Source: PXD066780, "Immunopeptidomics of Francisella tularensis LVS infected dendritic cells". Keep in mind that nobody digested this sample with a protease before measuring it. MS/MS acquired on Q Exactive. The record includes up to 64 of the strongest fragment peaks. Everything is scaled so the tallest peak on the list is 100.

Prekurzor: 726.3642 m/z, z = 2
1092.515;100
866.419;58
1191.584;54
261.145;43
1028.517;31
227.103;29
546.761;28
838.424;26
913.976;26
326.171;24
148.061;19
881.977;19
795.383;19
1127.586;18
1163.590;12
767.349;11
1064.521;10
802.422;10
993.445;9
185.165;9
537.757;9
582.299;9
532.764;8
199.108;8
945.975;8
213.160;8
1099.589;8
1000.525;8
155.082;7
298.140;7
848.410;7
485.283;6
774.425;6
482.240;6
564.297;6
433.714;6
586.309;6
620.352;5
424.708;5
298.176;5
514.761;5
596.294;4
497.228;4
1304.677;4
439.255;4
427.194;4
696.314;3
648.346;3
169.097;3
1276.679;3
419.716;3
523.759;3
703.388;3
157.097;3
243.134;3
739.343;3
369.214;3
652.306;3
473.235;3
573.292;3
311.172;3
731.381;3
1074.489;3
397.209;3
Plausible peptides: {"VGTARYM[Oxidation]APEVLE": "99%"}
Modifications: oxidation on M7; Elemental formula: C63H102N16O21S; Backbone bonds with an ion: 9 of 12; Protein: TGF-beta receptor type-2 (Tgfbr2, Q62312); Organism: Mus musculus; Observed mass: 1450.714 Da; Order not fixed by the main ion series: V1-G2, T3-R5
Peak annotations:
- 148.061: y1
- 261.145: y2
- 586.309: y5
- 157.097: b2
- 485.283: b5
- 648.346: b6
- 795.383: b7
- 866.419: b8
- 433.714: b8^2
- 482.240: b9^2
- 1092.515: b10
- 546.761: b10^2
- 1191.584: b11
- 596.294: b11^2
- 1304.677: b12
- 243.134: y2-18
- 311.172: b4-18
- 731.381: b7-64
- 802.422: b8-64
- 848.410: b8-18
- 424.708: b8-18^2
- 473.235: b9-18^2
- 1028.517: b10-64
- 537.757: b10-18^2
- 1127.586: b11-64
- 620.352: a6
- 838.424: a8
- 1064.521: a10
- 1163.590: a11
- 1276.679: a12
- 169.097: AP internal
- 185.165: VL-28 internal
- 199.108: PE-28 internal
- 213.160: VL internal
- 227.103: PE internal
- 298.140: APE internal
- 326.171: PEV internal
- 397.209: APEV internal
- 439.255: PEVL internal